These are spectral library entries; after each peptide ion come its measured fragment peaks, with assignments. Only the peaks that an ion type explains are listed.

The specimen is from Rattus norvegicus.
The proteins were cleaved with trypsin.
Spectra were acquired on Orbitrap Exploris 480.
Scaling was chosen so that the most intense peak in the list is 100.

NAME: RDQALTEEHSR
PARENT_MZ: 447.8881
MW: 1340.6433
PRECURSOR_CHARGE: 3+
Ion m/z	rel_int	Annotation
175.12	100.0	y1
227.11	9.6	b4-H2O²⁺
262.15	14.9	y2
399.21	15.6	y3
400.19	17.3	b3
443.24	17.0	a4
471.23	30.6	b4
528.25	12.2	y4
556.32	7.7	a5
584.31	13.0	b5
657.30	12.1	y5
671.33	37.2	precursor²⁺
758.34	10.0	y6
//
Est. probability: 0.99

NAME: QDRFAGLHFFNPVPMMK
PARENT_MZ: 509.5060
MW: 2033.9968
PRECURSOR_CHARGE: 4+
Ion m/z	rel_int	Annotation
120.08	55.4	immonium F
129.10	56.1	y1-H2O
147.11	34.0	y1
169.13	13.7	int. PV-CO
197.13	4.2	int. PV
201.11	20.7	int. PM-CO
229.10	41.7	int. PM
267.15	5.2	int. FF-CO
278.15	45.1	y2
295.14	3.9	int. FF
360.14	8.9	int. PMM
409.19	17.0	y3
506.25	91.8	y4
546.25	5.9	int. HFFN
658.32	9.9	b11-H2O²⁺
675.32	5.6	b6
760.41	6.9	a7
788.40	33.0	b7
897.47	17.8	a8
925.46	91.8	b8
1044.54	8.8	a9
1072.53	53.9	b9
1191.61	11.4	a10
1219.60	40.2	b10
1305.65	23.5	a11
1333.64	100.0	b11
//
Est. probability: 0.99

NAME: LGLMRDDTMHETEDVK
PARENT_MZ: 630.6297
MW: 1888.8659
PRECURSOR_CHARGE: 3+
Ion m/z	rel_int	Annotation
129.10	100.0	y1-H2O
143.12	6.7	a2
147.11	55.5	y1
246.18	43.8	y2
801.39	19.7	b7
857.40	13.6	y7
902.44	9.9	b8
1005.49	11.3	a9
1033.48	27.8	b9
1142.54	7.8	a10
1170.54	6.8	b10
1299.58	12.6	b11
1644.70	32.8	b14
1776.79	6.5	y15
//
Est. probability: 0.99